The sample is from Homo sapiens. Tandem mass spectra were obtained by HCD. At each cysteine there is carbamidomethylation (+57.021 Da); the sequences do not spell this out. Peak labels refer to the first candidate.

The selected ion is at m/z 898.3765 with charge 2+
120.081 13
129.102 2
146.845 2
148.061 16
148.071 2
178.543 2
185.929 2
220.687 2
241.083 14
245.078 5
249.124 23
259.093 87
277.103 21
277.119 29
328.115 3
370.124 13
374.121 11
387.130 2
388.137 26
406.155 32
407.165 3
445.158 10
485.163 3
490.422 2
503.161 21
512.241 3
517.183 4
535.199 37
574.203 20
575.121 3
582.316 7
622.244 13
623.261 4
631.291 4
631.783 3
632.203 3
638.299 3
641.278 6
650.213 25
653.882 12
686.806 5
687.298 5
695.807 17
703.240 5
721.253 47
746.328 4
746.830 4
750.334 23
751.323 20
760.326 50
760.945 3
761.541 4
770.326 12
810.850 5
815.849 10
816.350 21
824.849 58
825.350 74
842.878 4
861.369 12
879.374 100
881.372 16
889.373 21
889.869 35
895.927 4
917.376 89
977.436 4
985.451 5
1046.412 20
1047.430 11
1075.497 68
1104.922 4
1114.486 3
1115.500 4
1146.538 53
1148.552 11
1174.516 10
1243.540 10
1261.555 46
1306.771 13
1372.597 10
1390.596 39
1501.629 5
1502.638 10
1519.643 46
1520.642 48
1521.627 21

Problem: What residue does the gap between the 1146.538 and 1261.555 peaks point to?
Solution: Difference 115.017, in line with aspartate (D) (residue mass 115.027).

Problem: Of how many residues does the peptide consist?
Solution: 15 amino acid residues.

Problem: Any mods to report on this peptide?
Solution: No, none to report.

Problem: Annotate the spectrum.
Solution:
ion	m/z
Imm-F	120.081
y1	148.061
int. DE	245.078
a2	249.124
y2-H2O	259.093
y2	277.103
b2	277.119
int. DEE	374.121
y3-H2O	388.137
b3	406.155
int. ADEE	445.158
int. DEEE	503.161
b4	535.199
b5	622.244
b11++	631.291
y5-H2O	632.203
int. PVADEE	641.278
y5	650.213
b12-H2O++	686.806
b12-NH3++	687.298
b12++	695.807
y6-H2O	703.240
y6	721.253
b6	750.334
b13-H2O++	751.323
b13++	760.326
b14-H2O++	815.849
b14++	824.849
b14++ 13C	825.350
b7-H2O	861.369
b7	879.374
precursor-H2O++	889.373
precursor-NH3++	889.869
y8	917.376
y9	1046.412
b9	1075.497
b10	1146.538
y10	1174.516
b11-H2O	1243.540
b11	1261.555
b12-H2O	1372.597
b12	1390.596
b13-H2O	1501.629
b13-NH3	1502.638
b13	1519.643
b13 13C	1520.642

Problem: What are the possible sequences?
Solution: FEEESKEPVADEEEE (0.99)

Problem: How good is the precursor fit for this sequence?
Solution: Calculated m/z 898.3733 implies an error of +3.6 ppm.

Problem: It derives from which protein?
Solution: Methylosome subunit pICln (CLNS1A, P54105), residues 86 to 100.